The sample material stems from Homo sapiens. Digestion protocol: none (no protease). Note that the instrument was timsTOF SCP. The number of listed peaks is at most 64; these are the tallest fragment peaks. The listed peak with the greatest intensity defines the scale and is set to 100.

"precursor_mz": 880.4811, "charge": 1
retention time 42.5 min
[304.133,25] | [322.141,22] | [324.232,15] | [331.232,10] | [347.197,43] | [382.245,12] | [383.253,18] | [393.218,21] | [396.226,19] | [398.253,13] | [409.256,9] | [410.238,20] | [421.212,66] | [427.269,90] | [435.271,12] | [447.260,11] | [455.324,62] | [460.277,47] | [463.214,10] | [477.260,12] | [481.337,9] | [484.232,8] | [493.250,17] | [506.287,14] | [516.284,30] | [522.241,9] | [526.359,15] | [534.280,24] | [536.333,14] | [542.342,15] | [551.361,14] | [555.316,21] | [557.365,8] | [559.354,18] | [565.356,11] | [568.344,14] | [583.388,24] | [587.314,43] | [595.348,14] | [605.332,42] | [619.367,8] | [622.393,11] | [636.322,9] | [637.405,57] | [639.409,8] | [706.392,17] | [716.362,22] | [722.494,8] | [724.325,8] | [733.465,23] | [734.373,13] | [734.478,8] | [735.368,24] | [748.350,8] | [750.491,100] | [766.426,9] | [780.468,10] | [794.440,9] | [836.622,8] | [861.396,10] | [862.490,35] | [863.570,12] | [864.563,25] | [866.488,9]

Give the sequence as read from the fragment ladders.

The precursor is at m/z 880.4811, its charge is 1+, and its neutral mass is 879.474 Da.

y ions in order from the C-terminus, measured from water plus a proton (19.018):
y? 347.197: +328.179 = an unassigned stretch
y? 460.277: +113.080 = L/I
y? 559.354: +99.077 = V
What is left from the last y ion to MH+: 321.13 = an unassigned stretch

b ions in order from the N-terminus, measured from a proton (1.007):
b? 322.141: +321.134 = an unassigned stretch
b? 421.212: +99.071 = V
b? 534.280: +113.068 = L/I
b? 605.332: +71.052 = A
b? 734.373: +129.041 = E
Whole peptide (MH+, less water) minus the last b ion: 128.10 = K

Sequence with mass gaps: [321.134 Da]VLAEK. Each L may be isoleucine.

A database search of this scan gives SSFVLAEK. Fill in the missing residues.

321.134 Da is SSF, whose residues add up to 321.132.
Whole peptide: calculated 879.470 Da, measured 879.474.

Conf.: 99%
Matched peaks:
- b(4), 421.212
- y(4), 460.277
- y(3), 347.197
- b(6)-H2O, 587.314
- b(6), 605.332
- precursor-H2O, 862.490
- b(5)-H2O, 516.284
- b(5), 534.280
- b(3), 322.141
- b(7)-H2O, 716.362
- a(4), 393.218
- y(5), 559.354
- b(7), 734.373
- SFVL internal, 447.260